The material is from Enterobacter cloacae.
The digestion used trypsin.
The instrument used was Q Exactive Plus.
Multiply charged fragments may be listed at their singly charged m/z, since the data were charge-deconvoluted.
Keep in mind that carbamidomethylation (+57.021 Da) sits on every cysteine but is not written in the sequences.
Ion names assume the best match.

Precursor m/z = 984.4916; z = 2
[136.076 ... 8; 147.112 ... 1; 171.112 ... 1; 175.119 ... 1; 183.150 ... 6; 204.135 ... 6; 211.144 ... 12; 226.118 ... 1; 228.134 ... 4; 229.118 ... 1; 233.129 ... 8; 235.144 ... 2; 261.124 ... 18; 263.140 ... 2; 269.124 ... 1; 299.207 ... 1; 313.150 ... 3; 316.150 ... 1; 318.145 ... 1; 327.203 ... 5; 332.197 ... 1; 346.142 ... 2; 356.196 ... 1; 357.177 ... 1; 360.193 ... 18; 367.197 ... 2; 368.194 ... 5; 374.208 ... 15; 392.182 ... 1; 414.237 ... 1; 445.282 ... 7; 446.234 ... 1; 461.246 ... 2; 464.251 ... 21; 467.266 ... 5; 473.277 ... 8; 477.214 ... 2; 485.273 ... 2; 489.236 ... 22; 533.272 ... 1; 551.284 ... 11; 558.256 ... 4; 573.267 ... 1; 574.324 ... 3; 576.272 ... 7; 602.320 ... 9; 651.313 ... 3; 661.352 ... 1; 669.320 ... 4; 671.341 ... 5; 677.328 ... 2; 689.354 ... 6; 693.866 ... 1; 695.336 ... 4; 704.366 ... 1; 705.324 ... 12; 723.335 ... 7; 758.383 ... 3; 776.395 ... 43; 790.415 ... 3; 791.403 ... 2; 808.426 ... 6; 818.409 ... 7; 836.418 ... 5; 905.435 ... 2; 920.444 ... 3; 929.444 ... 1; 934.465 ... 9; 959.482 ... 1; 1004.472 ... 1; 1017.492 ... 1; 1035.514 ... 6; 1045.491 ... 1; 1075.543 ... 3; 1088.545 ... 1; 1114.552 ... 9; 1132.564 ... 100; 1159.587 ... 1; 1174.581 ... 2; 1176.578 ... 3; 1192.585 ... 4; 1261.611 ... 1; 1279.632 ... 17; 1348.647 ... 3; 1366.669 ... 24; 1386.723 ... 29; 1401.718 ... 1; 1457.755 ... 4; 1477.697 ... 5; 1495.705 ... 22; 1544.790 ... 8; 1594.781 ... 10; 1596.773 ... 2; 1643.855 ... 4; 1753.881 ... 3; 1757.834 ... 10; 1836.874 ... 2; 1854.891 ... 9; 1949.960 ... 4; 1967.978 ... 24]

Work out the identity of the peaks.
136.08 (imm. Y), 147.11 (y1+), 183.15 (a2+), 204.14 (y2+), 211.14 (b2+), 226.12 (internal PQ), 229.12 (internal VE), 233.13 (internal PY-CO), 235.14 (internal YV-CO), 261.12 (internal PY), 263.14 (internal YV), 313.15 (internal PQS), 316.15 (internal VES), 318.15 (internal PYG), 356.20 (b3-H2O+), 357.18 (internal PTGT), 360.19 (internal PYV), 367.20 (y3+), 374.21 (b3+), 392.18 (internal YVE), 445.28 (a4+), 464.25 (y4+), 473.28 (b4+), 489.24 (internal PYVE), 533.27 (y5-H2O+), 551.28 (y5+), 573.27 (internal PQSPY), 574.32 (a5+), 602.32 (b5+), 661.35 (a6+), 671.34 (b6-H2O+), 689.35 (b6+), 723.34 (internal PYVESF), 758.38 (y7-H2O+), 776.40 (y7+), 808.43 (a7+), 818.41 (b7-H2O+), 836.42 (b7+), 934.47 (y9+), 1017.49 (y10-H2O+), 1035.51 (y10+), 1114.55 (y11-H2O+), 1132.56 (y11+), 1174.58 (b11-H2O+), 1192.59 (b11+), 1279.63 (y12+), 1348.65 (y13-H2O+), 1366.67 (y13+), 1477.70 (y14-H2O+), 1495.71 (y14+), 1594.78 (y15+), 1757.83 (y16+), 1836.87 (y17-H2O+), 1854.89 (y17+), 1967.98 (prec+)

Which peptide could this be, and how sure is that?
IPYVESFPTGTPQSPYGK, 0.99

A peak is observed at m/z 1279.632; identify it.
At m/z 1279.632: y12+, corresponding to the last 12 residues (FPTGTPQSPYGK), charge 1+.